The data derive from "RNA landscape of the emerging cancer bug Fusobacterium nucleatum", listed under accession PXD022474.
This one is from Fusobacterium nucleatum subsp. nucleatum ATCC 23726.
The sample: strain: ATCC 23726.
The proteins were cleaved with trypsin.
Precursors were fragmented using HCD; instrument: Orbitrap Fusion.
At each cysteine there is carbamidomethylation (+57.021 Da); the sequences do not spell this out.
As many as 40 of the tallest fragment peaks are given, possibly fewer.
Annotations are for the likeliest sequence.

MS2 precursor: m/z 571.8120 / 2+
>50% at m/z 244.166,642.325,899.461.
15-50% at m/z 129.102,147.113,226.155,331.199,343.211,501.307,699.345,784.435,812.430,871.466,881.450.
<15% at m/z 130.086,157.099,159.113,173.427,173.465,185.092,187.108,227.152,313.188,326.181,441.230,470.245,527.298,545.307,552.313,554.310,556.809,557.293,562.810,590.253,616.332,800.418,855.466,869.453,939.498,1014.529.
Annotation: y1-H2O 129.102 | y1-NH3 130.086 | y1 147.113 | int(PS-CO) 157.099 | a2 159.113 | int(PS) 185.092 | b2 187.108 | y2-H2O 226.155 | y2 244.166 | y3-H2O 313.188 | b3-NH3 326.181 | y3 331.199 | b3 343.211 | b9-H2O++ 441.230 | y5 501.307 | b5 527.298 | precursor-H2O++ 562.810 | y6 616.332 | b6 642.325 | b7 699.345 | a8 784.435 | y8 800.418 | b8 812.430 | a9 871.466 | b9-H2O 881.450 | b9 899.461 | y9-NH3 939.498
Sequence: SVRPSN[Deamidated]GISPK - 99%
Precursor mass error: +0.3 ppm | Bond coverage: 8 of 10 | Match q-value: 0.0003 | Protein match: Pseudaminic acid synthase (pseI, D5RFF8) | Organism: Fusobacterium nucleatum